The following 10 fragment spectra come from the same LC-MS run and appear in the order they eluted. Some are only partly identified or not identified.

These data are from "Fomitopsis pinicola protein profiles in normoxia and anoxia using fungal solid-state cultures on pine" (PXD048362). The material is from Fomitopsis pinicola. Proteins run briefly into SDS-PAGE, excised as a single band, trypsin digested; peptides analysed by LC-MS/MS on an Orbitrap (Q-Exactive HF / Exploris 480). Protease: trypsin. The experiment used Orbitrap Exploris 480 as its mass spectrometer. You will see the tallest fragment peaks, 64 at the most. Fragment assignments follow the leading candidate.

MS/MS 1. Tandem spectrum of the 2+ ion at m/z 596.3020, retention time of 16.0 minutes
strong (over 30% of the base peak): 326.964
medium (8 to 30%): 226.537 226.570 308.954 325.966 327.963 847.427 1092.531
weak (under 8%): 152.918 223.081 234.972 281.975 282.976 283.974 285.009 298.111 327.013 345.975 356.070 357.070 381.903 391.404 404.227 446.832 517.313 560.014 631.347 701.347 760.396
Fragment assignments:
mz,ion
404.23,y3
517.31,y4
631.35,y5
760.40,y6
847.43,y7
1092.53,y10
Match: VGSTSENITQR
Confidence: probable
Mass error: +0.3 ppm
Explained intensity: 12%

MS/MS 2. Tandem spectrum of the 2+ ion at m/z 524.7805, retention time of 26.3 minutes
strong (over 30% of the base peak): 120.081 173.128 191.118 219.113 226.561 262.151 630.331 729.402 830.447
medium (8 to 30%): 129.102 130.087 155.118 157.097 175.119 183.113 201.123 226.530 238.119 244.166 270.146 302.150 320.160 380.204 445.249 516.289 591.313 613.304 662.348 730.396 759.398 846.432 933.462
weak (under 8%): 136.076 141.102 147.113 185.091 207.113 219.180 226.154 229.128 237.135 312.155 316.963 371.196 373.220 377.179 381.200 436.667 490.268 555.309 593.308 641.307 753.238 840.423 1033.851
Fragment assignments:
mz,ion
175.12,y1
445.25,y4
516.29,y5
630.33,y6
729.40,y7
830.45,y8
219.11,b2
320.16,b3
229.13,y2-NH3
613.30,y6-NH3
302.15,b3-H2O
191.12,a2
173.13,int(TV-CO)
183.11,int(TV-H2O)
201.12,int(TV)
120.08,immonium F
Match: AFTVNAAQAR
Confidence: confident
Mass error: +0.3 ppm
Explained intensity: 57%

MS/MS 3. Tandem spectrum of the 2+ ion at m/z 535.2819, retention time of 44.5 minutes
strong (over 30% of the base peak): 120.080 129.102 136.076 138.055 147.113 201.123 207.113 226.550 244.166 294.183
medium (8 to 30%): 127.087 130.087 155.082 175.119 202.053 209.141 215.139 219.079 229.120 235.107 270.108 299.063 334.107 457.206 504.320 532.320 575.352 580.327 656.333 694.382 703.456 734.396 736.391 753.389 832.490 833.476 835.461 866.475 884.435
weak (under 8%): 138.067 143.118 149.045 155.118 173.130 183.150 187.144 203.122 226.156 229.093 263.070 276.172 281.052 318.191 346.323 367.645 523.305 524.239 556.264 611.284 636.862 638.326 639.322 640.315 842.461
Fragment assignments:
mz,ion
147.11,y1
244.17,y2
736.39,y6
835.46,y7
235.11,b2
129.10,y1-H2O
130.09,y1-NH3
226.16,y2-H2O
207.11,a2
136.08,immonium Y
Match: AYVTIYDPK
Confidence: probable
Mass error: +0.1 ppm
Explained intensity: 26%
Probable co-eluting peptide: AM[Oxidation]DLGGNVEKAPIFK (3+), giving b2 219.08, y2 294.18, b3 334.11, y4 504.32, y5 575.35, y6 703.46, y7 832.49

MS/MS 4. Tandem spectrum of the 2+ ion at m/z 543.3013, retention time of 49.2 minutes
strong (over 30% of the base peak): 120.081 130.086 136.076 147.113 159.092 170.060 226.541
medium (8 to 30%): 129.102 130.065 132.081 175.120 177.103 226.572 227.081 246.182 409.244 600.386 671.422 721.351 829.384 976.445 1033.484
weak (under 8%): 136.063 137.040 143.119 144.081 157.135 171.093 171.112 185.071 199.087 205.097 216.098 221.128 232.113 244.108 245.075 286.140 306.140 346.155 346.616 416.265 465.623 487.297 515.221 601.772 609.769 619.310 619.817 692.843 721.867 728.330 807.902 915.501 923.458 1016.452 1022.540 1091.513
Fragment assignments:
mz,ion
175.12,y1
416.27,y3
487.30,y4
600.39,y5
671.42,y6
915.50,y8
171.11,b2
286.14,b3
143.12,a2
Match: GLDEAIALQR
Confidence: probable
Mass error: +0.3 ppm
Explained intensity: 8%

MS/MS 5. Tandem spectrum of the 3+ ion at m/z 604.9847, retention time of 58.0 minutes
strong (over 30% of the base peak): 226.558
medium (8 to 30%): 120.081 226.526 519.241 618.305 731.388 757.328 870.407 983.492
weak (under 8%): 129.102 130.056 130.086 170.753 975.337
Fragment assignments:
mz,ion
519.24,y4
618.31,y5
731.39,y6
757.33,b7
870.41,b8
983.49,b9
Match: RGENDGQLLVLVSC[Carbamidomethyl]PR
Confidence: probable
Mass error: +0.6 ppm
Explained intensity: 29%

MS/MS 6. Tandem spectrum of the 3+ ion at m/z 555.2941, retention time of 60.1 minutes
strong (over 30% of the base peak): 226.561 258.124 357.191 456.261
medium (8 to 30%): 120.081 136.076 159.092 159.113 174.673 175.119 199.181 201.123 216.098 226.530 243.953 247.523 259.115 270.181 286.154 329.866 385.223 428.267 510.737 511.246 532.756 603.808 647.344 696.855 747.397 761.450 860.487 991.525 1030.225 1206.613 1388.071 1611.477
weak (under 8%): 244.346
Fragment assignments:
mz,ion
175.12,y1
747.40,y6
860.49,y7
991.53,y8
1206.61,y10
603.81,y10++
696.86,y12++
286.15,y2-H2O
Match: GTLSVSQMLDSKLER
Confidence: probable
Mass error: -0.4 ppm
Explained intensity: 20%

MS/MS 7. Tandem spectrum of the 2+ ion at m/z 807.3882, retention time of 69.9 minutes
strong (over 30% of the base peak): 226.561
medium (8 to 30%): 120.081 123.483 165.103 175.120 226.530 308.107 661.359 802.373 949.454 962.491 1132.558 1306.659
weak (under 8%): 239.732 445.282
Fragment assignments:
mz,ion
445.28,y4
661.36,y6
962.49,y9
1306.66,y13
308.11,b2
120.08,immonium F
Match: FC[Carbamidomethyl]SSGLMAVTDIANK
Confidence: probable
Mass error: +1.8 ppm
Explained intensity: 27%

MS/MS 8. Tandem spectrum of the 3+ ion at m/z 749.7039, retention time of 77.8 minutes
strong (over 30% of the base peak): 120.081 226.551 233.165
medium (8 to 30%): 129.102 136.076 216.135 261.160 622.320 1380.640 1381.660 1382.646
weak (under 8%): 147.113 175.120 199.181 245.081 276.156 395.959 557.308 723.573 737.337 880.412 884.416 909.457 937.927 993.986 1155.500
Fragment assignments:
mz,ion
147.11,y1
276.16,y2
622.32,y6
884.42,y8
1380.64,y14
993.99,y19++
261.16,b2
129.10,y1-H2O
233.17,a2
216.14,int(SK)
120.08,immonium F
136.08,immonium Y
Match: FIIDYSKPAGDGVFDGAAFEK
Confidence: probable
Mass error: +0.1 ppm
Explained intensity: 55%

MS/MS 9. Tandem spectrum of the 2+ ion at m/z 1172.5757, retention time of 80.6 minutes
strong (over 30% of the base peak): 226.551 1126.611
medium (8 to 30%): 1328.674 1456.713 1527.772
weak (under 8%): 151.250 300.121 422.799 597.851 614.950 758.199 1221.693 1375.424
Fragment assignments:
mz,ion
1126.61,y11
1328.67,y13
1456.71,y14
1527.77,y15
300.12,int(DPS)
Match: LFDPSDAAAQSDPAASINADLVR
Confidence: possible

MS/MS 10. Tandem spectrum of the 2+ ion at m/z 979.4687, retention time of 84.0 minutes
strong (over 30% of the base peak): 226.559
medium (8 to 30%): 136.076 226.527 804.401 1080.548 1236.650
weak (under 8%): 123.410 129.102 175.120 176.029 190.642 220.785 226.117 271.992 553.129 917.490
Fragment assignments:
mz,ion
175.12,y1
804.40,y6
917.49,y7
1080.55,y8
1236.65,y10
136.08,immonium Y
Match: AVYGTDDGVYISNLWER
Confidence: probable
Mass error: +0.6 ppm
Explained intensity: 32%